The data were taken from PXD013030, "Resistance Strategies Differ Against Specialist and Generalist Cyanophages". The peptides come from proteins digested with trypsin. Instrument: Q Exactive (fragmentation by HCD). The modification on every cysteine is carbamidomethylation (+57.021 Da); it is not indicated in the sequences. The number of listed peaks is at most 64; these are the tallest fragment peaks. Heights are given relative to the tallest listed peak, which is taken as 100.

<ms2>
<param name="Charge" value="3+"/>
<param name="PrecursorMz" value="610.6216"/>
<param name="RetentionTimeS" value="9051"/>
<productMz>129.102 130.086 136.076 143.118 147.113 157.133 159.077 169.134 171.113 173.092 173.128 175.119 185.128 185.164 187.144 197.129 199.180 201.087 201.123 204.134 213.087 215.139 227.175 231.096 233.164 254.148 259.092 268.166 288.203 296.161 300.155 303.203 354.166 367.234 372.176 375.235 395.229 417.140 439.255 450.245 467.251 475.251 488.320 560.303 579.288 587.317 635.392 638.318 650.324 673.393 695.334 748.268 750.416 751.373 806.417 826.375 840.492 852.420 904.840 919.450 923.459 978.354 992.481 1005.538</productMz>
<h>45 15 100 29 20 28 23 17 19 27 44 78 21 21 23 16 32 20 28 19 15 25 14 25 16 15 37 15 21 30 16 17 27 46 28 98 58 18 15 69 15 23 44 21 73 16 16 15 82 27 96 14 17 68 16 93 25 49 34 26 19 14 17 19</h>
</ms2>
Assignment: EELIGDYSATTAEGFAR, almost certain, 99%
Monoisotopic mass: 1828.8479 Da
Precursor mass error: -2.7 ppm
Intensity explained: 33%
Observed mass: 1828.843 Da
Residues the ladder does not order: I4-S8, G14-A16
Marked peaks: y_1 (175.119), y_4 (450.245), y_5 (579.288), y_6 (650.324), y_7 (751.373), y_8 (852.420), y_9 (923.459), b_2 (259.092), b_3 (372.176), y_10-H2O (992.481), b_3-H2O (354.166), b_4-H2O (467.251), a_2 (231.096), Imm-Y (136.076)